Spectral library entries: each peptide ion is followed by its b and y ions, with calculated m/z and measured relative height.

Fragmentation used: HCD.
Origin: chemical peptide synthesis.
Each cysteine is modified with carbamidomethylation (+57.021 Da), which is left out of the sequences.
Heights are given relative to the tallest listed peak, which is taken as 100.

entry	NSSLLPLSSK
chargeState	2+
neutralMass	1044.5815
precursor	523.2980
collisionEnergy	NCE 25
#m/z,интенсивность %,отнесение
147.113,2,y1
202.082,69,b2
234.145,7,y2
266.160,1,y5(2+)
289.114,9,b3
321.177,7,y3
322.703,1,y6(2+)
379.245,1,y7(2+)
402.198,12,b4
422.761,1,y8(2+)
434.261,2,y4
466.277,6,y9(2+)
515.282,17,b5
531.314,100,y5
612.335,1,b6
644.398,59,y6
725.419,1,b7
757.482,47,y7
812.451,1,b8
844.514,87,y8
931.546,9,y9

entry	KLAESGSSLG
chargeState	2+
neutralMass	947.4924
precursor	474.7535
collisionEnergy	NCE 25
#m/z,интенсивность %,отнесение
189.123,41,y2
242.186,4,b2
276.155,3,y3
313.223,4,b3
363.187,8,y4
380.695,8,b8(2+)
437.237,16,b9(2+)
442.266,8,b4
507.241,5,y6
529.298,3,b5
586.320,6,b6
636.284,3,y7
673.352,11,b7
760.384,100,b8
873.468,3,b9

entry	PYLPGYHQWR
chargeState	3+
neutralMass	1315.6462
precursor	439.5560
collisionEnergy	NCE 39
#m/z,интенсивность %,отнесение
175.119,63,y1
245.132,4,y3(2+)
261.123,56,b2
313.662,53,y4(2+)
361.198,41,y2
374.207,9,b3
395.193,15,y5(2+)
423.704,29,y6(2+)
472.230,100,y7(2+)
489.257,67,y3
528.772,3,y8(2+)
626.316,64,y4
789.379,24,y5
846.401,80,y6
943.453,63,y7

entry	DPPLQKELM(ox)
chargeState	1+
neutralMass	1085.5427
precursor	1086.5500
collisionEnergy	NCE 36
#m/z,интенсивность %,отнесение
166.053,7,y1
213.087,21,b2
279.137,11,y2
310.140,41,b3
423.224,26,b4
536.275,43,y4
551.282,34,b5
664.333,14,y5
679.377,6,b6
777.417,4,y6
808.420,23,b7
874.470,17,y7
921.504,17,b8
971.523,100,y8

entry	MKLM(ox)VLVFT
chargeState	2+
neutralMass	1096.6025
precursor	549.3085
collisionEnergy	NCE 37
#m/z,интенсивность %,отнесение
120.066,100,y1
260.143,13,b2
267.134,86,y2
310.169,3,b5(2+)
373.227,11,b3
520.262,13,b4
619.331,55,b5
732.415,56,b6
831.483,43,b7
978.552,3,b8